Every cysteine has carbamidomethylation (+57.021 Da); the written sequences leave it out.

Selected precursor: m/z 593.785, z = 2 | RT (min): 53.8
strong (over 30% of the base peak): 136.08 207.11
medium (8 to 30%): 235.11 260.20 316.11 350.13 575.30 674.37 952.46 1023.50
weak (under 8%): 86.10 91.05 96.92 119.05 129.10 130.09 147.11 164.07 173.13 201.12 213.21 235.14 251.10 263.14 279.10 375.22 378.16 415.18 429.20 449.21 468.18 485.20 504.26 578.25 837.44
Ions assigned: y1 147.11; y2 260.20; y3 375.22; y4 504.26; y5 575.30; y6 674.37; y7 837.44; y8 952.46; y9 1023.50; b2 235.11; b3 350.13; y1-H2O 129.10; y1-NH3 130.09; a2 207.11; int(YV-CO) 235.14; int(DY-CO) 251.10; int(YV) 263.14; int(DY) 279.10; int(AED) 316.11; int(DYV) 378.16; int(VAED) 415.18; int(AEDI) 429.20; int(ADYV) 449.21; immonium L/I 86.10; immonium Y 136.08
Rank 1: YADYVAEDIK
Est. probability: 99%
PTMs: none
Explained intensity: 92%
Cleavages seen: 9 of 9
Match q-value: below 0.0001
Source protein: 30S ribosomal protein S3 (rpsC, A0ACD4B4N2)
Residues: 33-42
Residues whose order the peaks leave open: none

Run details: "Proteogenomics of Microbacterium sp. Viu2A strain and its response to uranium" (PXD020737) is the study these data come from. Organism(s): Microbacterium sp. Sample details: strain: Viu2A. The proteins were cleaved with trypsin. MS used: Q Exactive HF.